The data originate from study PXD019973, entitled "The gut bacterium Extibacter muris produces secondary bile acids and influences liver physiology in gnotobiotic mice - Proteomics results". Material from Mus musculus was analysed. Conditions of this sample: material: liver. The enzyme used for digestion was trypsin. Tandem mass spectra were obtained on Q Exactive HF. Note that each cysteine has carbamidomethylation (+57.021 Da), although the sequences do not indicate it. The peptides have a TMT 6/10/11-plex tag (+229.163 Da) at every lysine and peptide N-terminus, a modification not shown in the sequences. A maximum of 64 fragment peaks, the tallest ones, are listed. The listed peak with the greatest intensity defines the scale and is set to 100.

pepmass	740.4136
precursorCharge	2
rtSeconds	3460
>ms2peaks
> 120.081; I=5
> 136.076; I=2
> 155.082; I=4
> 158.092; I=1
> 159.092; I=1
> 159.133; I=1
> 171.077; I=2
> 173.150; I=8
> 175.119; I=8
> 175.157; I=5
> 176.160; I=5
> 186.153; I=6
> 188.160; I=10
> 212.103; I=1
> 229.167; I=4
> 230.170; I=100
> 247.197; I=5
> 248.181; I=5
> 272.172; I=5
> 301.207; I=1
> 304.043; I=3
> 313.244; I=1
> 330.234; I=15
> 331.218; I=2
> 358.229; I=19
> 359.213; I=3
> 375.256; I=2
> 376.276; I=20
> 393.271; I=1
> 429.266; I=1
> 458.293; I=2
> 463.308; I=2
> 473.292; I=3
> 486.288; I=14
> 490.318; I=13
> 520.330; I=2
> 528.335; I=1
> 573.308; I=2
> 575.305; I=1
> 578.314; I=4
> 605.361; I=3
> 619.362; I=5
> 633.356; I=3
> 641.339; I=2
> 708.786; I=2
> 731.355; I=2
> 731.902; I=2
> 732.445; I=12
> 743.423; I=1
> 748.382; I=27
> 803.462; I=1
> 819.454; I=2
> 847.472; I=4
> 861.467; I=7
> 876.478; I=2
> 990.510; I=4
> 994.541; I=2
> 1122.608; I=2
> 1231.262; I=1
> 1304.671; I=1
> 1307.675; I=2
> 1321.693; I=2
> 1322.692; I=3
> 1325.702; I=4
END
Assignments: y1 +K (376.276), y2 +N (490.318), y3 +E (619.362), y4 +L (732.445), y5 +D (847.472), y6 +F (994.541), y7 +Q (1122.608), b1 +Q (358.229), b2 +Q (486.288), b3 +F (633.356), b4 +D (748.382), b5 +L (861.467), b6 +E (990.510), y2-17 (473.292), b4-17 (731.355), a1 (330.234), a2 (458.293), a3 (605.361), precursor-17^2 (731.902), imm(F) (120.081), tag ion (230.170)
Ranked matches: {"QQFDLENK": "very strong, 99%"}
Mass error: -0.6 ppm | Protein match: Phosphoglucomutase-1 (Pgm1, Q9D0F9) | Protein positions: 173-180 | Precursor neutral mass: 1478.813 Da | Order taken from the database: none